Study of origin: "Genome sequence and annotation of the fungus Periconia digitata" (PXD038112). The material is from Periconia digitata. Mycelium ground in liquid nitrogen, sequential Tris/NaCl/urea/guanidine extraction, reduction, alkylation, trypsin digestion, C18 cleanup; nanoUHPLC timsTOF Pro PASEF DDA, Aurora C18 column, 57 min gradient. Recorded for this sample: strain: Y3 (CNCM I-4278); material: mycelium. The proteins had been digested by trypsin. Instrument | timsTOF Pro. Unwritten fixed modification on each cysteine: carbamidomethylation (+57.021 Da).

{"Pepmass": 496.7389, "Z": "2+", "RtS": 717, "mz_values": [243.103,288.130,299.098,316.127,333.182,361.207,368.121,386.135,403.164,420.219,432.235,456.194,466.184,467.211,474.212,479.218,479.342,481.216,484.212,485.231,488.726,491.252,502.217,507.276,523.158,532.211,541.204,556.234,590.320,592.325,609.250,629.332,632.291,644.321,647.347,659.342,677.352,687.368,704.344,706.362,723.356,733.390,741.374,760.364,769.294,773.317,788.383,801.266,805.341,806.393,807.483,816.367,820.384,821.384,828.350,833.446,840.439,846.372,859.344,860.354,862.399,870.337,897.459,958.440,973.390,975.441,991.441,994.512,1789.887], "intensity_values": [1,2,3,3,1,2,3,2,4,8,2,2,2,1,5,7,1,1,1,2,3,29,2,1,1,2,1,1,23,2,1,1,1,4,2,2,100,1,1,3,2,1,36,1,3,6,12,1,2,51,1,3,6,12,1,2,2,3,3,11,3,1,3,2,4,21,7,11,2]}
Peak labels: 333.182: y3 +ASR; 420.219: y4 +S; 491.252: y5 +A; 590.320: y6 +V; 677.352: y7 +S; 806.393: y8 +E; 316.127: b2 +WE; 659.342: y7-H2O; 788.383: y8-H2O; 484.212: b4-H2O; 288.130: a2
Peptide candidates:
- WESVASASR [0.99]
PTMs: none | Calculated mass: 991.4723 Da | Mass error: -9.1 ppm | Share of listed intensity explained: 52% | Cleavages seen: 6 of 8 | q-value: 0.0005 | Protein's organism: Periconia digitata